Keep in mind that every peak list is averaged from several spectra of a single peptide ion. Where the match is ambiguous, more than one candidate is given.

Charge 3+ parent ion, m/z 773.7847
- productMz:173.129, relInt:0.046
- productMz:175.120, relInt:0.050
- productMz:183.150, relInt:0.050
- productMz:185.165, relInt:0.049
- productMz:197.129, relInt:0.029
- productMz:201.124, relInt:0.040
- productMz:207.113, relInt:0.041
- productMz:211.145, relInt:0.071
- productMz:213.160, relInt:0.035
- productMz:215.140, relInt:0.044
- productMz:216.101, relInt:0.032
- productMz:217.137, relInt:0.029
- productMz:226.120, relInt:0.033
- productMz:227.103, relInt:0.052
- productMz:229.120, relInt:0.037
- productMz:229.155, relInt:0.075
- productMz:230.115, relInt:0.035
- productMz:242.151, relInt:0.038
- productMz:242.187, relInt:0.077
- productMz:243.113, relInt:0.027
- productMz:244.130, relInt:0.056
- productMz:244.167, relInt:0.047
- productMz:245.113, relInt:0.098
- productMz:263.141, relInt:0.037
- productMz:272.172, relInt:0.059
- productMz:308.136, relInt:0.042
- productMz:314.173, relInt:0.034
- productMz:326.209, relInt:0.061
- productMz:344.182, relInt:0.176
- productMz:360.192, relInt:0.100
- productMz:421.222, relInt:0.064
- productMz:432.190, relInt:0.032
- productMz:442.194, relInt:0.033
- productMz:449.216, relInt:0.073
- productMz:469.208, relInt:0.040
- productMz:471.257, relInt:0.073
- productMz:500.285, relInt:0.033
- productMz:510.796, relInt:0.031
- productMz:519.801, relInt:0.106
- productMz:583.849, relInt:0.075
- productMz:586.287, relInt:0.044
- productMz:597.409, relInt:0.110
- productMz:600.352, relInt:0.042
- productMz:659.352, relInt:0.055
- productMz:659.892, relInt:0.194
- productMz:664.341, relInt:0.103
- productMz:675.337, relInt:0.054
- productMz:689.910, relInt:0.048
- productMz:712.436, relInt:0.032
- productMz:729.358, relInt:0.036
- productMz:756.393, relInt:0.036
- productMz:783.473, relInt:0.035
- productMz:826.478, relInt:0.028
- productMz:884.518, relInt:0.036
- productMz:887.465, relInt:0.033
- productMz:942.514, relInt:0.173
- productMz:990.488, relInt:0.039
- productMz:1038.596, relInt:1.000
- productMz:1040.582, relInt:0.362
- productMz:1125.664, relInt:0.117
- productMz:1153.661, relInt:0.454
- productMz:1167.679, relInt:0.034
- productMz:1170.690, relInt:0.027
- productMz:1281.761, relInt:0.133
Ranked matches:
#1 VLGRVTAEDVLKPGTADILVPR (very high)
Formula: C103H179N29O31
Explained intensity: 58%
Bond coverage: 13 of 21
Protein match: DNA-directed RNA polymerase subunit beta' (rpoC, P0A8T7)
Position in protein: 839-860
Taxon: Escherichia coli
Assignments: y10 at 1038.60 | b11 at 1153.66 | b10 at 1040.58 | b12 at 1281.76 | a11 at 1125.66 | y5 at 597.41 | y10(2+) at 519.80 | a3 at 242.19 | y11(2+) at 583.85 | b9(2+) at 471.26 | y2 at 272.17 | y1 at 175.12 | a2 at 185.17 | b13(2+) at 689.91 | int. VT-CO at 173.13 | int. VT at 201.12 | int. DI at 229.12 | y8 at 884.52 | b2 at 213.16 | int. GTA at 230.12 | y7 at 783.47 | int. PGTAD at 442.19 | y6 at 712.44 | y10-H2O(2+) at 510.80 | int. VP at 197.13 | b8 at 826.48

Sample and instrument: The sample originates from Escherichia coli. Precursor fragmentation: HCD.